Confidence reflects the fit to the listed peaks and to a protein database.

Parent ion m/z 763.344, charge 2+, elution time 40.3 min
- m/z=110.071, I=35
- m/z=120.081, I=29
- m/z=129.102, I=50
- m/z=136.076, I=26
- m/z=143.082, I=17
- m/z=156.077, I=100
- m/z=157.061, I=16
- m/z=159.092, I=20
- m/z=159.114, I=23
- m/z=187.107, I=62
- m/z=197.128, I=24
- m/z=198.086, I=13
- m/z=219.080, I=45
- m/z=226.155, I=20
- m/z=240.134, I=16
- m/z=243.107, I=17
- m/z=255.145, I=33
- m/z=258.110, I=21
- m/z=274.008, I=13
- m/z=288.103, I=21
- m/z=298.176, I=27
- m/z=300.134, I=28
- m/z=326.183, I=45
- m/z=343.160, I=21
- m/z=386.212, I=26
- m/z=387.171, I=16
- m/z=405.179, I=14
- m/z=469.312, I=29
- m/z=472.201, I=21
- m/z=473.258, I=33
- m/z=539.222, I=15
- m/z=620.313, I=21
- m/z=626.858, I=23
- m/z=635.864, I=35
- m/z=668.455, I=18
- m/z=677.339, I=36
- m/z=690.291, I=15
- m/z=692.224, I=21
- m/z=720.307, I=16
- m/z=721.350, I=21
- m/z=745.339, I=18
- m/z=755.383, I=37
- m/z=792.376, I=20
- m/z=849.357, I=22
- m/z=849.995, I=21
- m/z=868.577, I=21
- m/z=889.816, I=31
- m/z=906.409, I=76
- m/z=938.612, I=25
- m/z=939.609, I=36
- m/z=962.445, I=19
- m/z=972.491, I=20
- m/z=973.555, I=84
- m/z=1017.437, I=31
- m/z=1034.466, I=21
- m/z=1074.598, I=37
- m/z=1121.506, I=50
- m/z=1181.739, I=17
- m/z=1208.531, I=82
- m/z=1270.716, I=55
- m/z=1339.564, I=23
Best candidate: VSMSSQNDGFFAVH
How sure: 0.99
Modified residues: none; Formula: C66H96N18O22S; Theoretical neutral mass: 1524.6667 Da; Species: Homo sapiens; Peptide ends: one end was not made by the enzyme
Assigned peaks:
- m/z=110.071, I=35 immonium H
- m/z=120.081, I=29 immonium F
- m/z=129.102, I=50 none
- m/z=136.076, I=26 none
- m/z=143.082, I=17 none
- m/z=156.077, I=100 y1
- m/z=157.061, I=16 none
- m/z=159.092, I=20 none
- m/z=159.114, I=23 a2
- m/z=187.107, I=62 b2
- m/z=197.128, I=24 none
- m/z=198.086, I=13 none
- m/z=219.080, I=45 internal-SM
- m/z=226.155, I=20 none
- m/z=240.134, I=16 none
- m/z=243.107, I=17 internal-QN
- m/z=255.145, I=33 y2
- m/z=258.110, I=21 none
- m/z=274.008, I=13 none
- m/z=288.103, I=21 none
- m/z=298.176, I=27 none
- m/z=300.134, I=28 b3-18
- m/z=326.183, I=45 y3
- m/z=343.160, I=21 none
- m/z=386.212, I=26 none
- m/z=387.171, I=16 b4-18
- m/z=405.179, I=14 b4
- m/z=469.312, I=29 none
- m/z=472.201, I=21 none
- m/z=473.258, I=33 none
- m/z=539.222, I=15 none
- m/z=620.313, I=21 y5
- m/z=626.858, I=23 none
- m/z=635.864, I=35 none
- m/z=668.455, I=18 none
- m/z=677.339, I=36 y6
- m/z=690.291, I=15 none
- m/z=692.224, I=21 none
- m/z=720.307, I=16 none
- m/z=721.350, I=21 none
- m/z=745.339, I=18 none
- m/z=755.383, I=37 none
- m/z=792.376, I=20 y7
- m/z=849.357, I=22 none
- m/z=849.995, I=21 none
- m/z=868.577, I=21 none
- m/z=889.816, I=31 none
- m/z=906.409, I=76 y8
- m/z=938.612, I=25 none
- m/z=939.609, I=36 none
- m/z=962.445, I=19 none
- m/z=972.491, I=20 none
- m/z=973.555, I=84 none
- m/z=1017.437, I=31 y9-17
- m/z=1034.466, I=21 y9
- m/z=1074.598, I=37 none
- m/z=1121.506, I=50 y10
- m/z=1181.739, I=17 none
- m/z=1208.531, I=82 y11
- m/z=1270.716, I=55 none
- m/z=1339.564, I=23 y12

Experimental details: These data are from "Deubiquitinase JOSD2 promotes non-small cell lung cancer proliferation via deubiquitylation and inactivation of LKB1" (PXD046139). organism=Homo sapiens. Recorded for this sample: material: cell lysate affinity pull-down. Digestion was done with trypsin. Instrument: Q Exactive Plus, HCD.